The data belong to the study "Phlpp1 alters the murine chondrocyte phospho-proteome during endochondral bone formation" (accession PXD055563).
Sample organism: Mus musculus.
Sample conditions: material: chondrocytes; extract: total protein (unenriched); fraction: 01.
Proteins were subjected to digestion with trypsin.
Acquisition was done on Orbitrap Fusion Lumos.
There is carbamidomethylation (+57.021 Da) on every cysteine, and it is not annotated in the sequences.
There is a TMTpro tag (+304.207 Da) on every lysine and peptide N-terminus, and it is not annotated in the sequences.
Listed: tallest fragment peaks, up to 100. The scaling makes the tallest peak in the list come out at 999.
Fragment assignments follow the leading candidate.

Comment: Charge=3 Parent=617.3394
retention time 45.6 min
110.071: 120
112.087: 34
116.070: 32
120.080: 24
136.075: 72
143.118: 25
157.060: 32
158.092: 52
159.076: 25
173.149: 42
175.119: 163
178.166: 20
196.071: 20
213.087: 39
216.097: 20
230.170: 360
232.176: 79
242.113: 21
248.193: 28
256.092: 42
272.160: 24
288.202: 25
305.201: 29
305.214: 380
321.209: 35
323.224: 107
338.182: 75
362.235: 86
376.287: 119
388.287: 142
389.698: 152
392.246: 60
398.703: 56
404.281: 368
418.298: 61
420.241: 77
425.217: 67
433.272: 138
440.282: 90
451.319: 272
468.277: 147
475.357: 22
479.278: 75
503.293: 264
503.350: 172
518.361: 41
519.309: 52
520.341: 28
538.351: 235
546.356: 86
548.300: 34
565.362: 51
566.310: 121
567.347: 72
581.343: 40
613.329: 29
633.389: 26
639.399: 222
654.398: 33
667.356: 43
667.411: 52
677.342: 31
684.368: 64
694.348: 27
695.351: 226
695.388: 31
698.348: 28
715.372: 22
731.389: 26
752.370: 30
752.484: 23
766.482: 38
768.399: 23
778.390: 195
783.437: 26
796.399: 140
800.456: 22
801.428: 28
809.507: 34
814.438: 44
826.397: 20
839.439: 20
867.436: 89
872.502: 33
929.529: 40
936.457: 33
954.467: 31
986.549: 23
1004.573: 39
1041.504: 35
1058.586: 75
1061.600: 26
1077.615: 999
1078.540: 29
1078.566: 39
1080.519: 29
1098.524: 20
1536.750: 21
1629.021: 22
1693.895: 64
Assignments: 451.319 = y1 | 538.351 = y2 | 639.399 = y3 | 752.484 = y4 | 809.507 = y5 | 392.246 = b1 | 479.278 = b2 | 566.310 = b3 | 695.351 = b4 | 796.399 = b5 | 867.436 = b6 | 954.467 = b7 | 1041.504 = b8 | 1098.524 = b9 | 520.341 = y2-H2O | 548.300 = b3-H2O | 677.342 = b4-H2O | 778.390 = b5-H2O | 936.457 = b7-H2O | 1080.519 = b9-H2O | 667.356 = a4 | 839.439 = a6 | 272.160 = int. GLT | 305.214 = tag ion
Best candidate: SSSETASSGLTSK
Confidence: confident
Mods: only the fixed ones
Mass error: +2.0 ppm
Intensity explained: 29%
Backbone bonds with an ion: 12 of 12
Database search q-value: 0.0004
Protein match: CDKN2A-interacting protein (Cdkn2aip, Q8BI72)
Species: Mus musculus
Observed mass: 1848.996 Da